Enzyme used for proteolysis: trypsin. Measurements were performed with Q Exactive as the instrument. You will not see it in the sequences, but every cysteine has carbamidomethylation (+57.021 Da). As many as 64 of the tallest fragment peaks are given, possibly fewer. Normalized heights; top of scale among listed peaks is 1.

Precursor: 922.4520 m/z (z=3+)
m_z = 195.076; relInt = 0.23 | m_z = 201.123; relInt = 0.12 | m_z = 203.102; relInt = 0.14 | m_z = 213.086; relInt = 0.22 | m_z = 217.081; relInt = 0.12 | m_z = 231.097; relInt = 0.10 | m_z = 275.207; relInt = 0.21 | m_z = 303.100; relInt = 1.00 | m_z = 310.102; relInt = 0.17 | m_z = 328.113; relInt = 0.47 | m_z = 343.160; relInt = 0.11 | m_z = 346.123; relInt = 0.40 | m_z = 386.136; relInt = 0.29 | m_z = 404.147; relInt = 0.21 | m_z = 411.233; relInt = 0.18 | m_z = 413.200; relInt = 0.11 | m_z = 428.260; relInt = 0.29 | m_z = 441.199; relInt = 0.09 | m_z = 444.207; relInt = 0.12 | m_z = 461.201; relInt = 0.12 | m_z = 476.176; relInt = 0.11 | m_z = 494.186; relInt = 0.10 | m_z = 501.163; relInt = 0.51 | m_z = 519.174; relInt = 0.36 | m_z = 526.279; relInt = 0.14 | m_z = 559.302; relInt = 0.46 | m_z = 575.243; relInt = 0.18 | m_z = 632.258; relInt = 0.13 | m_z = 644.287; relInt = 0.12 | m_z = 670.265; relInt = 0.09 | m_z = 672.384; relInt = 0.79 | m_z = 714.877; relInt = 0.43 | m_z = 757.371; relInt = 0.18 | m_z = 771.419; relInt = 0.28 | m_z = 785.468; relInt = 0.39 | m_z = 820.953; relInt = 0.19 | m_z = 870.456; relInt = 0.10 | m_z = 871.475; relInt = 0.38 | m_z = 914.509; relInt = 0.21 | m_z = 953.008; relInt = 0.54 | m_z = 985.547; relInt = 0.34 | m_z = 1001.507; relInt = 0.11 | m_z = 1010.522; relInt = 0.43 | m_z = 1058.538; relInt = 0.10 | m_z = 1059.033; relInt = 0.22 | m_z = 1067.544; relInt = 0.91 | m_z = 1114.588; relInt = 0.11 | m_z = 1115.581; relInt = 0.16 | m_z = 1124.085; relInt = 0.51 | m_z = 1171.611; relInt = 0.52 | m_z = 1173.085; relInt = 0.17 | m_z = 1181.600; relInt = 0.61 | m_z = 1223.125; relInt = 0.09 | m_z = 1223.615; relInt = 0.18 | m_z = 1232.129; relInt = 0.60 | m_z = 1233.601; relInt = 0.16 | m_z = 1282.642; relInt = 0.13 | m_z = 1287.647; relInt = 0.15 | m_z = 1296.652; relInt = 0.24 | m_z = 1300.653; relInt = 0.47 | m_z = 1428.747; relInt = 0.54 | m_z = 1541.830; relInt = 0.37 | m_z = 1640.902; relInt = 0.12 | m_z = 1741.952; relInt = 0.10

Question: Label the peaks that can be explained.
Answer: 275.207 y2 +KK | 428.260 y3 +H(+15.99) | 559.302 y4 +M | 672.384 y5 +L | 785.468 y6 +I | 914.509 y7 +E | 985.547 y8 +A | 1114.588 y9 +E | 1171.611 y10 +G | 1300.653 y11 +E | 1428.747 y12 +K | 714.877 y12^2+ | 1541.830 y13 +I | 771.419 y13^2+ | 1640.902 y14 +V | 820.953 y14^2+ | 1741.952 y15 +T | 871.475 y15^2+ | 953.008 y16^2+ +Y | 1010.522 y17^2+ +D | 1067.544 y18^2+ +N | 1124.085 y19^2+ +L | 1181.600 y20^2+ +D | 1232.129 y21^2+ +T | 1296.652 y22^2+ +E | 303.100 b2 +(+42.01)-ME | 404.147 b3 +T | 519.174 b4 +D | 632.258 b5 +L | 411.233 y3-NH3 | 1282.642 y11-H2O | 1058.538 y18-H2O^2+ | 1059.033 y18-NH3^2+ | 1115.581 y19-NH3^2+ | 1173.085 y20-NH3^2+ | 1223.125 y21-H2O^2+ | 1223.615 y21-NH3^2+ | 1287.647 y22-H2O^2+ | 386.136 b3-H2O | 501.163 b4-H2O | 201.123 internal TV | 203.102 internal ET-CO | 213.086 internal ET-H2O | 217.081 internal TD | 231.097 internal ET | 328.113 internal ETD-H2O | 343.160 internal DLN | 346.123 internal ETD | 444.207 internal TDLN | 494.186 internal NDYT | 526.279 internal LMH(+15.99)K

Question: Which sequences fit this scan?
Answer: (+42.01)-METDLNDYTVIKEGEAEILMH(+15.99)KK
Estimated confidence: very likely
Close rivals: (+42.01)-METDLNDYTVIKEGEAEILM(+15.99)HKK (long shot)
Same sequence; the site is what is uncertain.

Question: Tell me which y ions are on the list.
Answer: y2, y3, y4, y5, y6, y7, y8, y9, y10, y11, y12, y13, y14, y15, y16, y17, y18, y19, y20, y21 and y22.

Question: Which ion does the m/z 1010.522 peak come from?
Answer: Ion y17^2+ is the peak at m/z 1010.522: the last 17 residues (DYTVIKEGEAEILMHKK), charge 2+.

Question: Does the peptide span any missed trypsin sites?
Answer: Total missed: 2 (after K12 and K22).

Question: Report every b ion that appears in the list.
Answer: b2, b3, b4 and b5.